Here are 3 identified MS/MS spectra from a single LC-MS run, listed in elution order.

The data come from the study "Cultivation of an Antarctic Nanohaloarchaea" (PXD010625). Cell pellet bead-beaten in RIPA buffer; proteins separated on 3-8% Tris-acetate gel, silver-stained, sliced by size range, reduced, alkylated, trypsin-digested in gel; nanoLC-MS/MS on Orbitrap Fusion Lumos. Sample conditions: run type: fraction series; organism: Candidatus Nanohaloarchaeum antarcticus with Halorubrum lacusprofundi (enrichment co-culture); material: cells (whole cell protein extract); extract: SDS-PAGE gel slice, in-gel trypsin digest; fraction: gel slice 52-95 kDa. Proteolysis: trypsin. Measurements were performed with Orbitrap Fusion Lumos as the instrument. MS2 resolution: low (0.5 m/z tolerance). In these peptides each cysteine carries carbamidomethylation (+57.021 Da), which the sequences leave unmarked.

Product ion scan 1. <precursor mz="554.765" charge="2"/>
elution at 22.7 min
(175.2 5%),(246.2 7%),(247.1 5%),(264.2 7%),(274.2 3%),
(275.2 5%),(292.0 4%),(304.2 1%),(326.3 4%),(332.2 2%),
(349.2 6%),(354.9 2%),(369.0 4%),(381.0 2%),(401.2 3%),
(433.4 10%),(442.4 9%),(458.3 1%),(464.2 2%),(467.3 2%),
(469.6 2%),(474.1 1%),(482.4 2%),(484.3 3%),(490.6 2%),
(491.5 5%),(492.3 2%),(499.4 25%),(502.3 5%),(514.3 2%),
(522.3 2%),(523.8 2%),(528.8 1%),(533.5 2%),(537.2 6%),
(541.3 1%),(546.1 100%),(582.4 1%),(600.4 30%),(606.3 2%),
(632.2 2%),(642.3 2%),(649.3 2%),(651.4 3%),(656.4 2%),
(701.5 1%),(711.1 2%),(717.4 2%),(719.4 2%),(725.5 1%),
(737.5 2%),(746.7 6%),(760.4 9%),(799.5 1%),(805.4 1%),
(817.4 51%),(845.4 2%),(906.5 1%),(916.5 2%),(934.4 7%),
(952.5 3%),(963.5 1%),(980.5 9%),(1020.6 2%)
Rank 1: QYGCTGPVAR
ID confidence: 98%
Fragment annotation:
(175.2 5%) (y1),(246.2 7%) (y2),(247.1 5%) (n/a),(264.2 7%) (a2),(274.2 3%) (b2-18),
(275.2 5%) (b2-17),(292.0 4%) (n/a),(304.2 1%) (n/a),(326.3 4%) (n/a),(332.2 2%) (n/a),
(349.2 6%) (b3),(354.9 2%) (n/a),(369.0 4%) (n/a),(381.0 2%) (y7^2),(401.2 3%) (n/a),
(433.4 10%) (n/a),(442.4 9%) (y4),(458.3 1%) (n/a),(464.2 2%) (n/a),(467.3 2%) (n/a),
(469.6 2%) (n/a),(474.1 1%) (n/a),(482.4 2%) (n/a),(484.3 3%) (n/a),(490.6 2%) (n/a),
(491.5 5%) (n/a),(492.3 2%) (b4-17),(499.4 25%) (y5),(502.3 5%) (n/a),(514.3 2%) (n/a),
(522.3 2%) (n/a),(523.8 2%) (n/a),(528.8 1%) (n/a),(533.5 2%) (n/a),(537.2 6%) (n/a),
(541.3 1%) (n/a),(546.1 100%) (prec-18^2),(582.4 1%) (n/a),(600.4 30%) (y6),(606.3 2%) (n/a),
(632.2 2%) (n/a),(642.3 2%) (n/a),(649.3 2%) (n/a),(651.4 3%) (n/a),(656.4 2%) (n/a),
(701.5 1%) (n/a),(711.1 2%) (n/a),(717.4 2%) (n/a),(719.4 2%) (n/a),(725.5 1%) (n/a),
(737.5 2%) (n/a),(746.7 6%) (n/a),(760.4 9%) (y7),(799.5 1%) (n/a),(805.4 1%) (n/a),
(817.4 51%) (y8),(845.4 2%) (b8-18),(906.5 1%) (n/a),(916.5 2%) (n/a),(934.4 7%) (b9),
(952.5 3%) (n/a),(963.5 1%) (n/a),(980.5 9%) (y9),(1020.6 2%) (n/a)

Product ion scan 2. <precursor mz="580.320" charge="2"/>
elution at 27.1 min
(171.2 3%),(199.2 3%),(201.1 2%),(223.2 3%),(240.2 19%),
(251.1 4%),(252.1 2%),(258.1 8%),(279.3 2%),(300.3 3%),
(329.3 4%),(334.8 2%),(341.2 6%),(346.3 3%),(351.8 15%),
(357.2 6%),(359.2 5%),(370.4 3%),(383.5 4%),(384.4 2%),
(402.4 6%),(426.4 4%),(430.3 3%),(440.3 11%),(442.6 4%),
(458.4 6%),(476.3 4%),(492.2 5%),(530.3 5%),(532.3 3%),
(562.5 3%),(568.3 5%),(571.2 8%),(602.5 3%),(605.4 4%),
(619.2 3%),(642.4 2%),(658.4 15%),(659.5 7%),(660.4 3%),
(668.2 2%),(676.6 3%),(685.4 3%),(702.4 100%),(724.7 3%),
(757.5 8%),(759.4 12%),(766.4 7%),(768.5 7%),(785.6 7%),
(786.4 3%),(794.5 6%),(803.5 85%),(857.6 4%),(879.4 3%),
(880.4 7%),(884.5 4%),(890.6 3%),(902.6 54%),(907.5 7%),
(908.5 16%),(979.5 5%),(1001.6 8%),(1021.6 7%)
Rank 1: GTVVTPEITSR
ID confidence: 98%
Fragment annotation:
(171.2 3%) (n/a),(199.2 3%) (n/a),(201.1 2%) (n/a),(223.2 3%) (n/a),(240.2 19%) (b3-18),
(251.1 4%) (n/a),(252.1 2%) (n/a),(258.1 8%) (b3),(279.3 2%) (n/a),(300.3 3%) (n/a),
(329.3 4%) (a4),(334.8 2%) (n/a),(341.2 6%) (n/a),(346.3 3%) (n/a),(351.8 15%) (y6^2),
(357.2 6%) (b4),(359.2 5%) (n/a),(370.4 3%) (n/a),(383.5 4%) (n/a),(384.4 2%) (n/a),
(402.4 6%) (n/a),(426.4 4%) (n/a),(430.3 3%) (a5),(440.3 11%) (b5-18),(442.6 4%) (n/a),
(458.4 6%) (n/a),(476.3 4%) (y4),(492.2 5%) (n/a),(530.3 5%) (n/a),(532.3 3%) (n/a),
(562.5 3%) (n/a),(568.3 5%) (n/a),(571.2 8%) (n/a),(602.5 3%) (n/a),(605.4 4%) (y5),
(619.2 3%) (n/a),(642.4 2%) (n/a),(658.4 15%) (n/a),(659.5 7%) (n/a),(660.4 3%) (n/a),
(668.2 2%) (n/a),(676.6 3%) (n/a),(685.4 3%) (y6-17),(702.4 100%) (y6),(724.7 3%) (n/a),
(757.5 8%) (n/a),(759.4 12%) (n/a),(766.4 7%) (n/a),(768.5 7%) (n/a),(785.6 7%) (n/a),
(786.4 3%) (n/a),(794.5 6%) (n/a),(803.5 85%) (y7),(857.6 4%) (n/a),(879.4 3%) (n/a),
(880.4 7%) (n/a),(884.5 4%) (y8-18),(890.6 3%) (n/a),(902.6 54%) (y8),(907.5 7%) (n/a),
(908.5 16%) (n/a),(979.5 5%) (n/a),(1001.6 8%) (y9),(1021.6 7%) (n/a)

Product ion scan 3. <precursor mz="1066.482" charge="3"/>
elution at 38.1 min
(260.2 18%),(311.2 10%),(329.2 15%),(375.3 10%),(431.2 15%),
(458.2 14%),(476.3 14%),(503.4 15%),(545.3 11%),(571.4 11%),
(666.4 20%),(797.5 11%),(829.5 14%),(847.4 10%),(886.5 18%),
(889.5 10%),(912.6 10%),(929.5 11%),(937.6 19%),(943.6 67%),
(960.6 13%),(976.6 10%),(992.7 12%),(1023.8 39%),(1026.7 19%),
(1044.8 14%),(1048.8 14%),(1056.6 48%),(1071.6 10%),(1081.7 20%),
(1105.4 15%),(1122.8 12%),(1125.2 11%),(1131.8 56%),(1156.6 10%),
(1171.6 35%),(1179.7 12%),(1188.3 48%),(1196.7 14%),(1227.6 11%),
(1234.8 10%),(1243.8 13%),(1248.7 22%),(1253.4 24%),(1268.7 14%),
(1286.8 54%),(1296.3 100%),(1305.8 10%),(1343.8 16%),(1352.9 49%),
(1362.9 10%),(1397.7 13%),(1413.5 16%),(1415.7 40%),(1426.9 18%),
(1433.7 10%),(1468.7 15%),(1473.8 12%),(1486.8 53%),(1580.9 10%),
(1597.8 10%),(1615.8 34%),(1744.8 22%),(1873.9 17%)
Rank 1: ASSTFLSELTDGDEEEAEDDIGGYYKDLK
ID confidence: 99%
Fragment annotation:
(260.2 18%) (y2),(311.2 10%) (n/a),(329.2 15%) (b4-18),(375.3 10%) (y3),(431.2 15%) (n/a),
(458.2 14%) (n/a),(476.3 14%) (b5-18),(503.4 15%) (y4),(545.3 11%) (n/a),(571.4 11%) (n/a),
(666.4 20%) (y5),(797.5 11%) (n/a),(829.5 14%) (y6),(847.4 10%) (b16-18^2),(886.5 18%) (y7),
(889.5 10%) (n/a),(912.6 10%) (n/a),(929.5 11%) (n/a),(937.6 19%) (y16^2),(943.6 67%) (y8),
(960.6 13%) (n/a),(976.6 10%) (n/a),(992.7 12%) (n/a),(1023.8 39%) (y18^2),(1026.7 19%) (n/a),
(1044.8 14%) (n/a),(1048.8 14%) (n/a),(1056.6 48%) (y9),(1071.6 10%) (b20^2),(1081.7 20%) (n/a),
(1105.4 15%) (n/a),(1122.8 12%) (y20-18^2),(1125.2 11%) (n/a),(1131.8 56%) (y20^2),(1156.6 10%) (b22^2),
(1171.6 35%) (y10),(1179.7 12%) (n/a),(1188.3 48%) (y21^2),(1196.7 14%) (n/a),(1227.6 11%) (n/a),
(1234.8 10%) (n/a),(1243.8 13%) (y22-18^2),(1248.7 22%) (n/a),(1253.4 24%) (n/a),(1268.7 14%) (y11-18),
(1286.8 54%) (y11),(1296.3 100%) (y23^2),(1305.8 10%) (n/a),(1343.8 16%) (y24-18^2),(1352.9 49%) (y24^2),
(1362.9 10%) (n/a),(1397.7 13%) (y12-18),(1413.5 16%) (n/a),(1415.7 40%) (y12),(1426.9 18%) (n/a),
(1433.7 10%) (n/a),(1468.7 15%) (n/a),(1473.8 12%) (n/a),(1486.8 53%) (y13),(1580.9 10%) (n/a),
(1597.8 10%) (y14-18),(1615.8 34%) (y14),(1744.8 22%) (y15),(1873.9 17%) (y16)